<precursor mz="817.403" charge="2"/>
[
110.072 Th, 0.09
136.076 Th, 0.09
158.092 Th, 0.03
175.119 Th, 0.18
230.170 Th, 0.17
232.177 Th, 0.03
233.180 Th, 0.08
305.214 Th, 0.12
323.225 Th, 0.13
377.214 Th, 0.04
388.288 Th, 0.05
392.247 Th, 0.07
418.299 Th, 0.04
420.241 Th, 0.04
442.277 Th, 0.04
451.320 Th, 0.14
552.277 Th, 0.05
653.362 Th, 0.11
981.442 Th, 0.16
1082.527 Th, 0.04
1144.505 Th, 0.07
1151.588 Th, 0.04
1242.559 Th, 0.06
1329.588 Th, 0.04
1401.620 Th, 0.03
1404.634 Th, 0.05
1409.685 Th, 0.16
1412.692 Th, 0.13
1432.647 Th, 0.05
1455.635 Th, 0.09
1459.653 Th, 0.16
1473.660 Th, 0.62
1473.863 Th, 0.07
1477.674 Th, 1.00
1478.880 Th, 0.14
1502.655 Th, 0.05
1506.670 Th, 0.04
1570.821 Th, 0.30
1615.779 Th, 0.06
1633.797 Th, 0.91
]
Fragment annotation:
136.076	Imm-Y
158.092	y1-NH3
175.119	y1
305.214	intact tag
377.214	y3
392.247	b1
552.277	b2
653.362	y5
981.442	b5
1082.527	y8
1144.505	b6
1242.559	y9
1633.797	precursor
Putative peptide: (tmtpro)-SC(cam)WNEYLTTR, 0.99
Mods: a TMTpro tag on the N-terminus and carbamidomethylation on C2
Elemental formula: C65[13C]7H109N17[15N]2O22S
Intensity explained: 33%
Backbone bonds with an ion: 6 of 9
Taxon: Python bivittatus
Measured neutral mass: 1632.791 Da

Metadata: This sample is of Python bivittatus origin. Recorded for this sample: material: heart ventricle tissue; mixed: pooled feeding timepoints (TMT multiplex). Cleavage enzyme: trypsin. The measurements were made on Q Exactive HF-X. Multiply charged fragments may be listed at their singly charged m/z, since the data were charge-deconvoluted.